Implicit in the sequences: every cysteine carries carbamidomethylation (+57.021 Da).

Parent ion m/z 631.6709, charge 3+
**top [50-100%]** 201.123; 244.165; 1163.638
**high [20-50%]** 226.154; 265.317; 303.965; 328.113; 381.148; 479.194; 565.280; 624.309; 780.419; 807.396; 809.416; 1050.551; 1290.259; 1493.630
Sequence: TVEDTAILLEAIAGHDPK (prob. 0.90)
PTMs: none
Monoisotopic mass: 1891.9891 Da
Error: +0.9 ppm
Explained intensity: 55%
Cleavages seen: 5 of 17
Source protein: Glutamyl-tRNA(Gln) amidotransferase subunit A (gatA, B1XJG8)
Peaks accounted for: b2 at 201.123; y2-H2O at 226.154; y2 at 244.165; int(AGHD) at 381.148; y6 at 624.309; y10 at 1050.551; y11 at 1163.638

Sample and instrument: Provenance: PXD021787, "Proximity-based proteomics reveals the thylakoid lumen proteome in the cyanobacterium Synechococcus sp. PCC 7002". The study covers Synechococcus sp. and Picosynechococcus sp. PCC 7002. Experimental condition: strain: PCC 7002; material: cells; medium: A+ medium, 37 °C, continuous light; treatment: biotin-phenol 2.5 mM 30 min then H2O2 10 mM 1 min (APEX2 labelling); extract: streptavidin enrichment of biotinylated proteins, on-bead trypsin digest. Protein digestion was performed with trypsin. Analysis was carried out on Q Exactive HF-X. Peaks come from MaxQuant's processed lists, in which most multiply charged fragments are given as 1+.